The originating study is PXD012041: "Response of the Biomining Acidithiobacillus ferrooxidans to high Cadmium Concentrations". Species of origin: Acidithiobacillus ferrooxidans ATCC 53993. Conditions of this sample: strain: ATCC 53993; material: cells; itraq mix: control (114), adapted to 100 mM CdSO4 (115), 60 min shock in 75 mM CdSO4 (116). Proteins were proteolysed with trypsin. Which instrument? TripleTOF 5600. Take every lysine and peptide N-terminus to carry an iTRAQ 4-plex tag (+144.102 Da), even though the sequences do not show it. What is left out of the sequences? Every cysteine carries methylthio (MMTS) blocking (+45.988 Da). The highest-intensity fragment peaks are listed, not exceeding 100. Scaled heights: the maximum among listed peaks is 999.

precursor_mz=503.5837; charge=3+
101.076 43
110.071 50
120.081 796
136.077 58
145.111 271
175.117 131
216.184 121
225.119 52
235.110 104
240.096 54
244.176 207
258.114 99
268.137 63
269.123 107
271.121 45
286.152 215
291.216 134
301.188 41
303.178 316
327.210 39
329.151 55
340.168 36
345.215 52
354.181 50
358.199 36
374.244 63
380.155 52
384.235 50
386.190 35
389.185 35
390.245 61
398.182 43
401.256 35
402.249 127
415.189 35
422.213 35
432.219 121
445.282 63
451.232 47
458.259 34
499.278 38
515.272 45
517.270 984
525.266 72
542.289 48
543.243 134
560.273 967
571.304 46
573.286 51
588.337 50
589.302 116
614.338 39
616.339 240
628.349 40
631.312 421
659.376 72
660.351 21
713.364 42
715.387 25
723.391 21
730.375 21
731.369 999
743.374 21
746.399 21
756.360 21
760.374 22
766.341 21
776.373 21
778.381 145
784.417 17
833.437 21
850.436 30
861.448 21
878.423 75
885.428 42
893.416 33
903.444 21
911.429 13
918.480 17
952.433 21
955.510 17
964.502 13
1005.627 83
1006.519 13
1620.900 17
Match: VTGDVDFAGAEQR, very high, 99%
Matched intensity: 68%
Bond coverage: 10 of 12
From protein: Bifunctional protein FolD (folD, B5EJA0)
Species: Acidithiobacillus ferrooxidans
Precursor neutral mass: 1507.729 Da
Order not fixed by the main ion series: T2-G3, G9-A10
Matched peaks:
731.369	b6
517.270	b4
560.273	y5
120.081	F immonium
631.312	y6
303.178	y2
616.339	b5
286.152	y2-NH3
244.176	b1
778.381	y7
543.243	y5-NH3
175.117	y1
402.249	b3
216.184	a1
432.219	y3
878.423	b7
384.235	b3-H2O
713.364	b6-H2O
327.210	b2-H2O
415.189	y3-NH3
893.416	y8
850.436	a7
760.374	y7-H2O